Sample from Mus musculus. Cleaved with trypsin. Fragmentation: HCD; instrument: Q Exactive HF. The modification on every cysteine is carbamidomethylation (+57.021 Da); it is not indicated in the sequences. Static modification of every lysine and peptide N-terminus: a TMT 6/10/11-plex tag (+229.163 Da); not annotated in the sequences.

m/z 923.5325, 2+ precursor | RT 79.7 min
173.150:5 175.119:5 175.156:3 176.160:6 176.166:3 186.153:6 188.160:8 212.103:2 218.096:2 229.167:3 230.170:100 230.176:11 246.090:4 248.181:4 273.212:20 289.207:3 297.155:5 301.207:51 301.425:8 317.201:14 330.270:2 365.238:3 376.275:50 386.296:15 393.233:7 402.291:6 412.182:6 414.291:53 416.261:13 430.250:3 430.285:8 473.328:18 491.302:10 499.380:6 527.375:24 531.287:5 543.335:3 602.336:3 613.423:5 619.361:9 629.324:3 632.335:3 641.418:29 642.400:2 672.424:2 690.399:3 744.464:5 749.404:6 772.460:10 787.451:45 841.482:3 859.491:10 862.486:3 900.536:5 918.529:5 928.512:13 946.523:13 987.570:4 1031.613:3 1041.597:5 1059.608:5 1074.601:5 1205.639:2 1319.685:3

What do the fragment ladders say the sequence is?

The precursor is at m/z 923.5325, its charge is 2+, and its neutral mass is 1845.050 Da.

y series, reading in from the C-terminus, initial value water plus a proton (19.018):
y1 376.275: +357.257 = K(+229.16)
y2 491.302: +115.027 = D
y3 619.361: +128.059 = Q
y4 690.399: +71.038 = A
y5 787.451: +97.052 = P
y6 900.536: +113.085 = L/I
y7 987.570: +87.034 = S
y8 1074.601: +87.031 = S
y9 1205.639: +131.038 = M
y10 1319.685: +114.046 = N
Remainder from the last y ion to MH+: 526.37 = an unresolved gap

b series read N-terminus first; origin at a proton (1.007):
b1 301.207: +300.200 = A with the terminal +229.16
b2 414.291: +113.084 = L/I
b3 527.375: +113.084 = L/I
b4 641.418: +114.043 = N
b5 772.460: +131.042 = M
b6 859.491: +87.031 = S
b7 946.523: +87.032 = S
b8 1059.608: +113.085 = L/I

The matched peptide reads ALINMSSLPAQDK and has a calculated mass of 1845.044 Da. The mass differences alone cannot distinguish L from I.

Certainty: very strong, 99%
Peak assignments:
218.10 NM-CO internal
230.17 tag ion
246.09 NM internal
273.21 a1
297.16 PAQ internal
301.21 b1
376.28 y1
386.30 a2
412.18 PAQD internal
414.29 b2
491.30 y2
499.38 a3
527.38 b3
602.34 y3-NH3
613.42 a4
619.36 y3
641.42 b4
690.40 y4
744.46 a5
772.46 b5
787.45 y5
841.48 b6-H2O
859.49 b6
900.54 y6
918.53 a7
928.51 b7-H2O
946.52 b7
987.57 y7
1031.61 a8
1041.60 b8-H2O
1059.61 b8
1074.60 y8
1205.64 y9
1319.69 y10